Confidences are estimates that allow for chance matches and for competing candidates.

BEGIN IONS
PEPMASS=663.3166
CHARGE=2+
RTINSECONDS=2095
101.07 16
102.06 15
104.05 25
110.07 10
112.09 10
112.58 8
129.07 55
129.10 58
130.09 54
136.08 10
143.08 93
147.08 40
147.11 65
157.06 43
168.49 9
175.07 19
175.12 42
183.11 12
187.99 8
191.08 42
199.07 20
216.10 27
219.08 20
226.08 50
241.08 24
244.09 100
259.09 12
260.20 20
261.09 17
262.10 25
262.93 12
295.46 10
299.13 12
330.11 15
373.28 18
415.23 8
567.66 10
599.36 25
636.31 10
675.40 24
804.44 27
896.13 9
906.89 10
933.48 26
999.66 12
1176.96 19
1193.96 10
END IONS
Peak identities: immonium Q = 101.07, immonium E = 102.06, immonium M = 104.05, y1-H2O = 129.10, y1-NH3 = 130.09, a2 = 147.08, y1 = 147.11, b2-H2O = 157.06, b2 = 175.07, internal SM-CO = 191.08, internal SQ = 216.10, internal SM = 219.08, internal EE-H2O = 241.08, b3-H2O = 244.09, internal EE = 259.09, y2 = 260.20, internal ME = 261.09, b3 = 262.10, y3 = 373.28, y6 = 675.40, y7 = 804.44, y8 = 933.48
Suggested sequence: SSSMEESSQLLK
Estimated confidence: 99%
PTMs: none
Error: +0.5 ppm
Matched intensity: 59%
Backbone bonds with an ion: 8 of 11
Protein: Toxic anion resistance family protein (BG04_5162, A0A0B6AME6)
Species: Priestia megaterium
Order not fixed by the main ion series: S7-Q9

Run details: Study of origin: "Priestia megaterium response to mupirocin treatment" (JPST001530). Sample: Priestia megaterium NBRC 15308 = ATCC 14581. Proteomic analysis of Priestia megaterium cells on a Q Exactive mass spectrometer. Conditions of this sample: strain: NBRC 15308 (ATCC 14581). Enzyme: trypsin. Source instrument: Q Exactive.